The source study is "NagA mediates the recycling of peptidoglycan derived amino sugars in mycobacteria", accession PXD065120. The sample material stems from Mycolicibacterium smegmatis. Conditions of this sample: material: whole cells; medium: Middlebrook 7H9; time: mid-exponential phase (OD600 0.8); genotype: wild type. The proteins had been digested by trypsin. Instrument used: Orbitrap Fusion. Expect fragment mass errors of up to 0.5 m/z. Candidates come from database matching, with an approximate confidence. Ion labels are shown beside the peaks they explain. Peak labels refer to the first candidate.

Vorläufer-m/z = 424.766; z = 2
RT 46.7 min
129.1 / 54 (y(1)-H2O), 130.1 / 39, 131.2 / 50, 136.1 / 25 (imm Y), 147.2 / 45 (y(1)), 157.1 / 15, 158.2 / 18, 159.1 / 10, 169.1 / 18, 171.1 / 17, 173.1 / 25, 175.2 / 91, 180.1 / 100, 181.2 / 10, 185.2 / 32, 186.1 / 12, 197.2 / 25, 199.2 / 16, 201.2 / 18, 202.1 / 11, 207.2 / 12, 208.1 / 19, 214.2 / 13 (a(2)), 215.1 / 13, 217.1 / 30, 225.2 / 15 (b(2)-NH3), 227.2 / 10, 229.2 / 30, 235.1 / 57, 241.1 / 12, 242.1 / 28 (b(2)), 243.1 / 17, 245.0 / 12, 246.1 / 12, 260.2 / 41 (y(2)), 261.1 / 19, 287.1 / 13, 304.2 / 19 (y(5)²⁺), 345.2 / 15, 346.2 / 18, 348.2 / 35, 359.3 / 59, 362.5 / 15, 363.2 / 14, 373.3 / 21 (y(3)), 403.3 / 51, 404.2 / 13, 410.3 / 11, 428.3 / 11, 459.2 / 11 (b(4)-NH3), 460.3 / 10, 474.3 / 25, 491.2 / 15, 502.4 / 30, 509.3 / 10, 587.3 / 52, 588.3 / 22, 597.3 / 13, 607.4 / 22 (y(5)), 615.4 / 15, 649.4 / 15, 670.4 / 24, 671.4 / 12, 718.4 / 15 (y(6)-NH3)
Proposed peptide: LQYALLK, 0.95
Elemental formula: C41H69N9O10; Theoretical neutral mass: 847.5167 Da; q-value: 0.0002; Species: Mycolicibacterium smegmatis; Neutral mass: 847.517 Da